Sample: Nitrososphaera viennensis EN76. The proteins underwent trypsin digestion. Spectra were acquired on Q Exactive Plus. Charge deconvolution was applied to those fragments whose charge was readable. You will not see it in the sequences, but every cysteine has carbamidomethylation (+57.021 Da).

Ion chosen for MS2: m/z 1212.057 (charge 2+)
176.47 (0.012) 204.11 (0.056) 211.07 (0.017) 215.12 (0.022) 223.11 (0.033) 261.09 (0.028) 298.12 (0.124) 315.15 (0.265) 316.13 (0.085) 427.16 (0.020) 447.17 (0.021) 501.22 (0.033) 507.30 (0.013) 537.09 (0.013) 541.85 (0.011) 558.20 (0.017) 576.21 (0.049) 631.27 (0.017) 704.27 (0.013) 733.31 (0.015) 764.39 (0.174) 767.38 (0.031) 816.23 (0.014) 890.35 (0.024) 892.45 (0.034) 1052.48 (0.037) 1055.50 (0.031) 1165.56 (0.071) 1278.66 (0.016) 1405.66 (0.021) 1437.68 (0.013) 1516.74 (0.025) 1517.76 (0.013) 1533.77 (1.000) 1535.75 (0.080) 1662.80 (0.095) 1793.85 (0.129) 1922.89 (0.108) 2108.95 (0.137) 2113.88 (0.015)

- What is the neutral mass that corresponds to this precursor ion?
  It comes to 2422.099 Da, via (m/z − 1.00728) × 2.

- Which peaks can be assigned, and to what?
  y4 at 507.30, y6 at 764.39, y7 at 892.45, y8 at 1052.48, y9 at 1165.56, y10 at 1278.66, y13 at 1533.77, y13(2+) at 767.38, y14 at 1662.80, y15 at 1793.85, y16 at 1922.89, y17 at 2108.95, b2 at 315.15, b3 at 501.22, b6 at 890.35, y13-NH3 at 1516.74, b2-NH3 at 298.12, int. EM at 261.09, int. WE at 316.13, int. WEM at 447.17, int. WEME at 576.21

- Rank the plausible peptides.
  WQWEMEPGTLLCQPCFGRK (0.99)

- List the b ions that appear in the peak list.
  b2, b3 and b6.